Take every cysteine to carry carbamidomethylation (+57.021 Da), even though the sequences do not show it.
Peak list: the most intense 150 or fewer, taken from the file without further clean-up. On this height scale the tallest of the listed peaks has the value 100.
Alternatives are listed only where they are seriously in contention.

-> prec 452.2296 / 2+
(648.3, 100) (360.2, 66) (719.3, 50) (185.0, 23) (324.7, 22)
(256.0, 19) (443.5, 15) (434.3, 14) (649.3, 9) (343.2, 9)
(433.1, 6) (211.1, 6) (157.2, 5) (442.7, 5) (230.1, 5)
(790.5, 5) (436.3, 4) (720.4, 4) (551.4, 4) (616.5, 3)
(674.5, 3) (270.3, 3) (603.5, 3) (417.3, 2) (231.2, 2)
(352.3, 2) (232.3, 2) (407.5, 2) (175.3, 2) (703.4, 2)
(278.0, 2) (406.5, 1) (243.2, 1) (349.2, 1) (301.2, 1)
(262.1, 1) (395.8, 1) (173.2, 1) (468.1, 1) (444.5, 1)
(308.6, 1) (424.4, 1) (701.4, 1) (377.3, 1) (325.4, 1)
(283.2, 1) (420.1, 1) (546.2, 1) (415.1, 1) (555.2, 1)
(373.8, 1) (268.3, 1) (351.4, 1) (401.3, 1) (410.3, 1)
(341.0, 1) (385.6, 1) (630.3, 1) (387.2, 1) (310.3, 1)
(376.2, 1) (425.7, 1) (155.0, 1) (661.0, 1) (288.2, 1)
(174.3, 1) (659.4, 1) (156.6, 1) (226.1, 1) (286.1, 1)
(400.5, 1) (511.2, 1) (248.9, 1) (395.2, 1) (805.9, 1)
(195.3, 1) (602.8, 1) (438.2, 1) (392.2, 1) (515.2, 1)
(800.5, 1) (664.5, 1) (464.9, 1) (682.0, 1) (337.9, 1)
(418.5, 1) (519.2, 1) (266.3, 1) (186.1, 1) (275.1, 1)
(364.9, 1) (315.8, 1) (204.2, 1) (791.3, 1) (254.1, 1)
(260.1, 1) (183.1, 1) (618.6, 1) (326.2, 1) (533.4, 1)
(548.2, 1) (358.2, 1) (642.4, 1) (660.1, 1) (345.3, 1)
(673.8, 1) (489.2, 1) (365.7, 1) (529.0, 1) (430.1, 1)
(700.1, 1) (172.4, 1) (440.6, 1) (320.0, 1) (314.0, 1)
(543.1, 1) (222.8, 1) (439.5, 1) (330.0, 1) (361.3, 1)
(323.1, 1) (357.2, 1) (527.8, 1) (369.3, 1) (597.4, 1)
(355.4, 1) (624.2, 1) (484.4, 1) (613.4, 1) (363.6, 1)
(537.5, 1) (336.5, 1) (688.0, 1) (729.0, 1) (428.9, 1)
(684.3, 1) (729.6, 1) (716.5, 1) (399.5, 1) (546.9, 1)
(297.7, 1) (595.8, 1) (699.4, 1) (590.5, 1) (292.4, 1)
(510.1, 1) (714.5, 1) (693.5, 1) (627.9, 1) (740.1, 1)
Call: LAAPDSSSR
Chance of being right: 0.99
Modifications: none
Bonds covered: 5 of 8
Measured neutral mass: 902.445 Da
Order not fixed by the main ion series: S6-R9
Fragment annotation: 185.0 is b2, 256.0 is b3, 324.7 is y6²⁺, 360.2 is y7²⁺, 436.3 is y4, 443.5 is precursor-H2O²⁺, 551.4 is y5, 648.3 is y6, 649.3 is y6 iso1, 719.3 is y7, 720.4 is y7 iso1, 790.5 is y8, 791.3 is y8 iso1

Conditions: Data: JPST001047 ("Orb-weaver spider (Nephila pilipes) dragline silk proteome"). Source species: Nephila pilipes. Experimental condition: material: dragline silk. Digest: trypsin. Instrument = LTQ Orbitrap. Fragment tolerance: 0.5 m/z.